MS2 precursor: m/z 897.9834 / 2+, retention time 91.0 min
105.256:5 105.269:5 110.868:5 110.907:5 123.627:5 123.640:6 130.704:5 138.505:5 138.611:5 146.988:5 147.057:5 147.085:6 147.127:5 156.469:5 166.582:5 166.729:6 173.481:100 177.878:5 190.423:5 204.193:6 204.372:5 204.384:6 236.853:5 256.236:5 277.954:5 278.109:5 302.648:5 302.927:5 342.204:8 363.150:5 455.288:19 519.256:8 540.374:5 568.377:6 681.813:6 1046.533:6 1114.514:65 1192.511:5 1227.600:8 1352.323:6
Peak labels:
* 519.256 = y_5
* 1114.514 = y_11
* 1227.600 = y_12
* 342.204 = b_3
* 455.288 = b_4
* 568.377 = b_5
* 540.374 = a_5
Top candidate: LLDLLLPQSPADGGETR
Certainty: high, 90%
Chemical formula: C78H131N21O27; Theoretical neutral mass: 1793.9523 Da; Share of listed intensity explained: 31%; Bonds covered: 5 of 16; From protein: ATP-dependent protease ATPase subunit HslU (hslU, Q72C17); Location: 131-147; Organism: Nitratidesulfovibrio vulgaris

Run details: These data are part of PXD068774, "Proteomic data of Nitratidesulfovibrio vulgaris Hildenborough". Taxon: Nitratidesulfovibrio vulgaris str. Hildenborough. Conditions of this sample: strain: Hildenborough DSM 644; material: whole cell pellet; treatment: no sulfamethoxazole; dose: 0 µM; medium: hydrogen, acetate, sulfate; time: day 31, late stationary phase; extract: tryptic digest of crude extract. For digestion, trypsin was used. Fragmentation by HCD; spectra measured on Orbitrap Fusion.